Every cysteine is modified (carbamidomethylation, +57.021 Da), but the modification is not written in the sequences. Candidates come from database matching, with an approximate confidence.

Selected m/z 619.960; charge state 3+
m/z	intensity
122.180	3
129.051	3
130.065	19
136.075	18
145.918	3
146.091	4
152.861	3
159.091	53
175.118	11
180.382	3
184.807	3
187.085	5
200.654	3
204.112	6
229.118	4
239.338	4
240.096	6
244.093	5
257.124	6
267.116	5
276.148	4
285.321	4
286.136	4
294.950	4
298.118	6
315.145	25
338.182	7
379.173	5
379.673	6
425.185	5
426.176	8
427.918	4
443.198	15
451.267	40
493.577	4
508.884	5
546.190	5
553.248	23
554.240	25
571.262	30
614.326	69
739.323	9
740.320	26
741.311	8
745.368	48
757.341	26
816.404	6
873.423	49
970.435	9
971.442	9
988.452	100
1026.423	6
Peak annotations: imm Y 136.075; imm W 159.091; y1 175.118; internal ID 229.118; b2-NH3 240.096; internal DGA 244.093; b2 257.124; internal IDG 286.136; internal QW 315.145; y2 338.182; b3-H2O 425.185; b3-NH3 426.176; b3 443.198; y3 451.267; b4-H2O 553.248; b4-NH3 554.240; b4 571.262; y4 614.326; b5-H2O 739.323; b5-NH3 740.320; y5 745.368; b5 757.341; y6 816.404; y7 873.423; y8-H2O 970.435; y8-H2O isotope 971.442; y8 988.452
Assignment: QQWQWIDGAMYLYR
Match confidence: 99%
Next best: none
Molecular formula: C87H120N22O22S
Monoisotopic mass: 1856.8668 Da

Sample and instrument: Sample: Homo sapiens. The protease here was trypsin. Fragmentation method: HCD.